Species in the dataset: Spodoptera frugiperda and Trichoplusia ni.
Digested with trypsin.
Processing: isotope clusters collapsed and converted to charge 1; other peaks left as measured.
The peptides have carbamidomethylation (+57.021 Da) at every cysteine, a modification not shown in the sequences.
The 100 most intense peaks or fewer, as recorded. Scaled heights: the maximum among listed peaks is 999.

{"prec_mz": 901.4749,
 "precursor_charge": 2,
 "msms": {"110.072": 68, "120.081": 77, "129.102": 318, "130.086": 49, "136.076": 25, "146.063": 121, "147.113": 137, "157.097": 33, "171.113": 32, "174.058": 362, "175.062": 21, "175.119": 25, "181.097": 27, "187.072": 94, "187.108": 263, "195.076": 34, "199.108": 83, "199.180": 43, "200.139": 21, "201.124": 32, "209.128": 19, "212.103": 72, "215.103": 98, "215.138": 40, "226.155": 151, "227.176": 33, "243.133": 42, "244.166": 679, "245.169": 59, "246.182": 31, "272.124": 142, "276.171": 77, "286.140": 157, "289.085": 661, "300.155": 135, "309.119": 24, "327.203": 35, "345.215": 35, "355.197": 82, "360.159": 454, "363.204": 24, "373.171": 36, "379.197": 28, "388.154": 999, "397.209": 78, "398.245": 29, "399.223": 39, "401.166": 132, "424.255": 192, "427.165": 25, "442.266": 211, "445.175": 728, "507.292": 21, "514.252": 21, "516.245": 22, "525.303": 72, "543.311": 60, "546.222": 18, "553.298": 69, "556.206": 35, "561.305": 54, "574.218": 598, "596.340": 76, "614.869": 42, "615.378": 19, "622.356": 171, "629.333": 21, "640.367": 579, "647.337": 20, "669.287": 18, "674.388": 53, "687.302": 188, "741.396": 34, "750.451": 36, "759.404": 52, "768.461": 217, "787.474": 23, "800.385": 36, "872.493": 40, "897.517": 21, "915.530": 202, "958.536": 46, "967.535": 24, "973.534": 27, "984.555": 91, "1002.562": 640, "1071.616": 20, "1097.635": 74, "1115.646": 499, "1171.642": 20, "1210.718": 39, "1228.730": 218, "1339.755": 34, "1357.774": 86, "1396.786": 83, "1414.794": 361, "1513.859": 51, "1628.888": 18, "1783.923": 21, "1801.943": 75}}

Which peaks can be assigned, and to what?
[(147.11, "y1"), (244.17, "y2"), (345.22, "y3"), (442.27, "y4"), (543.31, "y5"), (640.37, "y6"), (768.46, "y7"), (915.53, "y8"), (1002.56, "y9"), (1115.65, "y10"), (1228.73, "y11"), (614.87, "y11(2+)"), (1357.77, "y12"), (1414.79, "y13"), (1513.86, "y14"), (1628.89, "y15"), (174.06, "b1"), (289.09, "b2"), (388.15, "b3"), (445.18, "b4"), (574.22, "b5"), (687.30, "b6"), (800.39, "b7"), (129.10, "y1-18"), (130.09, "y1-17"), (226.16, "y2-18"), (327.20, "y3-18"), (424.26, "y4-18"), (525.30, "y5-18"), (622.36, "y6-18"), (750.45, "y7-18"), (897.52, "y8-18"), (984.56, "y9-18"), (1097.64, "y10-18"), (1210.72, "y11-18"), (1339.76, "y12-18"), (1396.79, "y13-18"), (427.17, "b4-18"), (556.21, "b5-18"), (669.29, "b6-18"), (146.06, "a1"), (360.16, "a3"), (546.22, "a5"), (1801.94, "precursor"), (157.10, "internal-VG"), (171.11, "internal-PT-28"), (181.10, "internal-PT-18"), (187.07, "internal-GE"), (187.11, "internal-DV-28"), (199.11, "internal-PT"), (199.18, "internal-LL-28"), (201.12, "internal-LS"), (215.10, "internal-DV"), (215.14, "internal-EL-28"), (227.18, "internal-LL"), (243.13, "internal-EL"), (272.12, "internal-DVG"), (276.17, "internal-FK"), (286.14, "internal-VGE"), (300.16, "internal-GEL"), (363.20, "internal-SFK"), (397.21, "internal-PTPT"), (399.22, "internal-VGEL"), (401.17, "internal-DVGE"), (120.08, "immonium F"), (175.06, "b1+i"), (245.17, "y2+i")]

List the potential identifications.
[Acetyl]-MDVGELLSFKPTPTPK
P(correct): 99%

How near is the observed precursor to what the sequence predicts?
The m/z should be 901.4739 in theory, so the error is +1.2 ppm.

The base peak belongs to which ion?
The ion at m/z 388.154 is b3, corresponding to the first 3 residues (MDV), charge 1+.

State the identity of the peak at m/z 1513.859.
The m/z 1513.859 peak is y14, meaning the last 14 residues (VGELLSFKPTPTPK), charge 1+.